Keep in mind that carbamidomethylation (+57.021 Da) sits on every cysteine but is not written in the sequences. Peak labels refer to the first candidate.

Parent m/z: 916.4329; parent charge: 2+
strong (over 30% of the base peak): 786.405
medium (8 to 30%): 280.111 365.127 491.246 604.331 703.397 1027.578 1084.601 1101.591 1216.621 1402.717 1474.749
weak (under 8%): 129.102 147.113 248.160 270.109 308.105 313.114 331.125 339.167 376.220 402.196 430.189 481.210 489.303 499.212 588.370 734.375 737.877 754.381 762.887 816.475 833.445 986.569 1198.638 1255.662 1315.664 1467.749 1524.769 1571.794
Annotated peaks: y1 +K 147.113 | y2 +T 248.160 | y3 +Q 376.220 | y4 +D 491.246 | y5 +I 604.331 | y6 +V 703.397 | y7 +L 816.475 | y9 +PN 1027.578 | y10 +G 1084.601 | y11 +N 1198.638 | y12 +G 1255.662 | y14 +PD 1467.749 | y14^2+ 734.375 | y15 +G 1524.769 | y15^2+ 762.887 | b2 +CF 308.105 | b3 +G 365.127 | y1-18 129.102 | y15-17^2+ 754.381 | a2 280.111 | int GPD 270.109
Peptide call: CFGPDGNGPNLVIDQTK
Estimated probability: 99%
Elemental formula: C78H122N22O27S; Error: -3.2 ppm; Cleavages seen: 13 of 16; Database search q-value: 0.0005; From protein: Elongation factor 2 (EFT1, P32324); Location: 635-651; Protein's organism: Saccharomyces cerevisiae; Observed mass: 1830.851 Da; Specificity: one end was not made by the enzyme

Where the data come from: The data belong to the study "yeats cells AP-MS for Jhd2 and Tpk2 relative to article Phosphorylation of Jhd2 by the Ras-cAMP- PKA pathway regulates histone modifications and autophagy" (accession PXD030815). The origin of the sample is Saccharomyces cerevisiae. Sample conditions: material: affinity-purified protein complexes from cell lysate; medium: YPD rich medium; time: grown to OD600 1.0; extract: anti-FLAG or IgG bead affinity purification, on-bead trypsin digest. Protease used: trypsin. Spectra from Q Exactive HF, fragmentation method HCD.